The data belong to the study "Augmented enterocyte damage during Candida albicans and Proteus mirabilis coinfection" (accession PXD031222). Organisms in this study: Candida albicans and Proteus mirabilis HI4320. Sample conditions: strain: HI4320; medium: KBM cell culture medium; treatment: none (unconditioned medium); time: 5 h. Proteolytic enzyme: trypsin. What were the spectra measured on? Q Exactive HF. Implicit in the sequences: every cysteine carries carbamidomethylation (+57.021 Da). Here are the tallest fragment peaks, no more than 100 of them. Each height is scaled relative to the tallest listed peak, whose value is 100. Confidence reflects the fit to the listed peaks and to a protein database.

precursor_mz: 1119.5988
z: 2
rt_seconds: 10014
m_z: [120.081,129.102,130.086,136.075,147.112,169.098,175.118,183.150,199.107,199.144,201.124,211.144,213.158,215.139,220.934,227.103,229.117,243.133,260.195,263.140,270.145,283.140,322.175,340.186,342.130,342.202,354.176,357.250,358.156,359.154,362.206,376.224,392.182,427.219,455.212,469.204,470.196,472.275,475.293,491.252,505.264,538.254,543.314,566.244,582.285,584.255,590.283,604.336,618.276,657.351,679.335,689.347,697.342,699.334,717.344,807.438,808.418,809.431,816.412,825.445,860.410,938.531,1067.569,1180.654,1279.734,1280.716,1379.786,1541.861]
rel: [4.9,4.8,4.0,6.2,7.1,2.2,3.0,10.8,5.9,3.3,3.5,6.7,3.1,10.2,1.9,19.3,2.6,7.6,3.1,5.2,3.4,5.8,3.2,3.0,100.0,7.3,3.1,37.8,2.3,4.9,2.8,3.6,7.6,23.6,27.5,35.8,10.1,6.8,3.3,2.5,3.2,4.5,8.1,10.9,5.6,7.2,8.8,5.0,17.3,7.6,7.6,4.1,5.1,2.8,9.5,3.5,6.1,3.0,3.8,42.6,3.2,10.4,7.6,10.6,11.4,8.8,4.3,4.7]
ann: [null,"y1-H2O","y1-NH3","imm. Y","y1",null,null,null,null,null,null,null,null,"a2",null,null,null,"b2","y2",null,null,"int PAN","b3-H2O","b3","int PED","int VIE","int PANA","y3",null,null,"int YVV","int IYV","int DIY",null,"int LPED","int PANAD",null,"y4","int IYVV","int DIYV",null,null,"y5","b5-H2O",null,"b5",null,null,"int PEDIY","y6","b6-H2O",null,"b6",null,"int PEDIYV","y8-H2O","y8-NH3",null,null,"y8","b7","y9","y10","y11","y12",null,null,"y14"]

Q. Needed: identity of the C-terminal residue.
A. Lysine, written K.

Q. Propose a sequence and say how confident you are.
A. ELPEDIYVVIEIPANADPIK 99%

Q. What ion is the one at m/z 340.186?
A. You are looking at b3 at m/z 340.186, which corresponds to the first 3 residues (ELP), charge 1+.

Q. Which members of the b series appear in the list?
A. b2, b3, b5, b6 and b7.

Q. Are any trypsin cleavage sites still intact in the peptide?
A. None.

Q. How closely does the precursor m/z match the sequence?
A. From the calculated m/z, 1119.5988, an error of 0.0 ppm follows.